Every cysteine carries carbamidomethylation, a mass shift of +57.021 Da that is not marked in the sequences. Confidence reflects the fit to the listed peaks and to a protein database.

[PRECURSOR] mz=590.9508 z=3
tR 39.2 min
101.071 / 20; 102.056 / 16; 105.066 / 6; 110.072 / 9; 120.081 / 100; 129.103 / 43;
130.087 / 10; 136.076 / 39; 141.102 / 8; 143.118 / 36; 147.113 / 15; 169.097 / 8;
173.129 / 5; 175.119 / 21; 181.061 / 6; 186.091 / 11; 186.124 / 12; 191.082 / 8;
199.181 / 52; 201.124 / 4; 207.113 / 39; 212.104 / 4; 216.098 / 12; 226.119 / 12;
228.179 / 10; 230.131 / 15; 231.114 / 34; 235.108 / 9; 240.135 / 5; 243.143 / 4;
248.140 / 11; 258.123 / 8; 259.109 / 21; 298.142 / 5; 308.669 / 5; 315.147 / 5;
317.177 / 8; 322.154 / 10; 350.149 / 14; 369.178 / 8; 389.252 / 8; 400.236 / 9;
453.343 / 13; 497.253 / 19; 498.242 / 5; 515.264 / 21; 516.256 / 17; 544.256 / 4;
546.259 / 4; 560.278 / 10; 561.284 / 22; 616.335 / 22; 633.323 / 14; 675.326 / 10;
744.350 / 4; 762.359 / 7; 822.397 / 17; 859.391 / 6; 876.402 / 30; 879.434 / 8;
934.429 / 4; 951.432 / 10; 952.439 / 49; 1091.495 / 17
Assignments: {"immonium F": 120.081, "y1-H2O": 129.103, "y7": 876.402, "b2-NH3": 259.109, "b5-H2O": 515.264, "a1": 101.071, "y9": 1091.495, "immonium E": 102.056, "y1": 147.113, "y5": 633.323, "a2": 248.140, "y1-NH3": 130.087, "y3": 389.252, "b2-H2O": 258.123, "y6": 762.359, "y7-NH3": 859.391, "b3-H2O": 315.147, "y6-H2O": 744.350, "y9++": 546.259}
Best candidate: QFGISFSQNEEDNKK (90%)
Monoisotopic mass: 1769.8220 Da
Error: +4.8 ppm
Matched intensity: 36%
Source protein: Acyl carrier protein (HMPREF9195_00711, A0AA87NRA5)
Protein positions: 59-73
Neutral mass: 1769.831 Da
Stretches of unproven order: Q1-F6, S7-Q8, E11-D12, N13-K14

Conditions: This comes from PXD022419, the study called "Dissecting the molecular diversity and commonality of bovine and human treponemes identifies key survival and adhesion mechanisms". The proteins were cleaved with trypsin. Instrument = Q Exactive.